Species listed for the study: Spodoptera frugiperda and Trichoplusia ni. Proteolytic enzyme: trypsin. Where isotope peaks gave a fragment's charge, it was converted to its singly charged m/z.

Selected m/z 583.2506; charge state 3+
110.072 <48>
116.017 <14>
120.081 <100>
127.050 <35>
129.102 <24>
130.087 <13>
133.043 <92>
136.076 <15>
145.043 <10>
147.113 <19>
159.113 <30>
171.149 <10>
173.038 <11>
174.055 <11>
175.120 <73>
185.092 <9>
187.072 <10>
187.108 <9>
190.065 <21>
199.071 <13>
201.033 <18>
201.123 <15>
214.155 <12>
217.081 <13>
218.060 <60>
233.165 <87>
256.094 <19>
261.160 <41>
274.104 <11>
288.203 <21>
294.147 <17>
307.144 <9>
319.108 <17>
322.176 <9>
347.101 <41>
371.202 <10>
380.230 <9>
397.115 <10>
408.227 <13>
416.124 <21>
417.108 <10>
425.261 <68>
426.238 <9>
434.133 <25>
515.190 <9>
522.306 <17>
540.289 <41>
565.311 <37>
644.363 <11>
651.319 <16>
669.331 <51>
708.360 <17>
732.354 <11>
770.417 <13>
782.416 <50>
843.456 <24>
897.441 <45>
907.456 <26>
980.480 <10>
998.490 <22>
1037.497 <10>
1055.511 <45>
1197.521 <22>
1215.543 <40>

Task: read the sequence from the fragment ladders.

The 3+ precursor at m/z 583.2506 corresponds to a neutral mass of 1746.730 Da.

In the y series, reading runs from the C-terminus and begins at water plus a proton (19.018):
y1 175.120: +156.102 = R
y2 288.203: +113.083 = L/I
y3 425.261: +137.058 = H
y4 540.289: +115.028 = D
y5 669.331: +129.042 = E
y6 782.416: +113.085 = L/I
y7 897.441: +115.025 = D
y8 998.490: +101.049 = T
y9 1055.511: +57.021 = G
y10 1215.543: +160.032 = C(+57.02)
The gap from the last y ion to the whole peptide (MH+) is 532.19, which corresponds to a gap of unknown composition

b series | from N-terminus | start H+ (1.007):
b2 218.060: +217.053 = tentatively C(+57.02) + G, order unknown
b3 347.101: +129.041 = E
b4 434.133: +87.032 = S

The complement of y 1215.543 lies 99.07 from b 434.133: V

Together the steps give <217.053>ESVC[Carbamidomethyl]GTDLEDHLR, with each open stretch written as its mass. I and L are not distinguished.

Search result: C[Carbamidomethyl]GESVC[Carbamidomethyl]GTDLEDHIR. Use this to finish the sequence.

Gap 217.053 -> C[Carbamidomethyl]G (217.052)
Its calculated mass is 1746.730 Da, and the precursor gives 1746.730.

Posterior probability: 0.99
Explained peaks:
a1	133.043
y1	175.120
y3	425.261
b2	218.060
y5	669.331
y6	782.416
imm H	110.072
y9	1055.511
y7	897.441
b3	347.101
y4	540.289
y10	1215.543
internal-SV-CO	159.113
b4	434.133
y10-H2O	1197.521
y8	998.490
a2	190.065
b4-H2O	416.124
y2	288.203
internal-GES-H2O	256.094
a3	319.108
y5-H2O	651.319
internal-ES-H2O	199.071
internal-ES	217.081
internal-GES	274.104
y9-H2O	1037.497
y8-H2O	980.480
internal-GE	187.072
b5-H2O	515.190
internal-SV	187.108